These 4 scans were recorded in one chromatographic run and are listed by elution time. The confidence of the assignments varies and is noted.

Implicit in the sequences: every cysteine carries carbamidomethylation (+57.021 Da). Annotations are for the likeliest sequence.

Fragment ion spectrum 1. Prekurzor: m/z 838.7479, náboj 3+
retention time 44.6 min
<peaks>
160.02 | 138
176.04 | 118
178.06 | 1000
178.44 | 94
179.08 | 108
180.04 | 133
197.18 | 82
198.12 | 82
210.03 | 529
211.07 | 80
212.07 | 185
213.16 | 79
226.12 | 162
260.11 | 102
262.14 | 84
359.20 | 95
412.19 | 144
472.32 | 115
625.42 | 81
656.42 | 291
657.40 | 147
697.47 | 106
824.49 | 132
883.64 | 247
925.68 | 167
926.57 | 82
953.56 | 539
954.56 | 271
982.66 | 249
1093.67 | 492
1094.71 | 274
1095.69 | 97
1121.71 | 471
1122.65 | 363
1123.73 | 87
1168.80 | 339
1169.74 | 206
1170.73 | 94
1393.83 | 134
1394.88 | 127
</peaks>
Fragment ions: no ion series assigned
Best candidate: not identified

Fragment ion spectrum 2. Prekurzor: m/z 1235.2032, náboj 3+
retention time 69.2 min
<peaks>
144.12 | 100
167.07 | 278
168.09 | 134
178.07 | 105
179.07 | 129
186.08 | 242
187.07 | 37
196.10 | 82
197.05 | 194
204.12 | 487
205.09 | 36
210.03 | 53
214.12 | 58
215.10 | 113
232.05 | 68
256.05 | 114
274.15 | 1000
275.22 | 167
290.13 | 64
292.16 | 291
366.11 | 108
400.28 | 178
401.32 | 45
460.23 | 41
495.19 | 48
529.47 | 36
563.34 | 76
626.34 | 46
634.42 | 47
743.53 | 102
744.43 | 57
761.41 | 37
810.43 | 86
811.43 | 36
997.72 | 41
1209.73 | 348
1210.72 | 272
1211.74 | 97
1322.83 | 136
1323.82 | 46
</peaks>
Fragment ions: no ion series assigned
Best candidate: none found

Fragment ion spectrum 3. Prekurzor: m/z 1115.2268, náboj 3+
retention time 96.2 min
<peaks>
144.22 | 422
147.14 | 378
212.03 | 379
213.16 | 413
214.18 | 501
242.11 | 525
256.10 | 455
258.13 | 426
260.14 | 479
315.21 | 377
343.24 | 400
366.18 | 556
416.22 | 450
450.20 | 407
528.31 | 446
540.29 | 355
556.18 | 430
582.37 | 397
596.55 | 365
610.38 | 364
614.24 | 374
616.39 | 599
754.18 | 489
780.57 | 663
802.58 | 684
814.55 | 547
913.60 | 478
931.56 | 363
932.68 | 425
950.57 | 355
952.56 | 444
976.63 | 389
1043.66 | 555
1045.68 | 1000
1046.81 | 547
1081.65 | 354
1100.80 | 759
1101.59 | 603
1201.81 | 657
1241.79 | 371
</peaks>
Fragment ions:
- y1, 147.14
- a3, 214.18
- b3 or y2-H2O, 242.11
- y2, 260.14
- b6, 528.31
- y5, 616.39
- y7, 802.58
- y9, 1043.66
- y10, 1100.80
Best candidate: LAGGNDVGIFIAGIQEGTSADQEGLQEGDQILK (confidence 35%); alternatively LAGGNDVGIFVAGIQEGTSAEQEGLQEGDQILK (confidence 25%); alternatively LAGGNDVGLFVAGIQEGTSAEQEGLQEGDQILK (confidence 25%); alternatively something unlisted (confidence 15%)

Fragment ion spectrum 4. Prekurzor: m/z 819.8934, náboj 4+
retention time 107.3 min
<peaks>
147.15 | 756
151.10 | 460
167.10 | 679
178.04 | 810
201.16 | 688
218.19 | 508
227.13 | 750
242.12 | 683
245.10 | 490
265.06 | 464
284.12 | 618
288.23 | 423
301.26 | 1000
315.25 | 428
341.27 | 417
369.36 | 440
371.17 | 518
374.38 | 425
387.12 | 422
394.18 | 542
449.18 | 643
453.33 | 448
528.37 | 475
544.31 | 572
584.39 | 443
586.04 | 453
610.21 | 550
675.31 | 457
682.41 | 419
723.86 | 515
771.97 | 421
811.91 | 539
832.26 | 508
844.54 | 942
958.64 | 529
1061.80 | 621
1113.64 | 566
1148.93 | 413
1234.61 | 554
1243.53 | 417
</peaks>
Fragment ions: no ion series assigned
Best candidate: unassigned

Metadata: Enzyme used for proteolysis: trypsin. Frag. method: HCD. Low-resolution MS/MS; allow 0.5 m/z on fragment masses.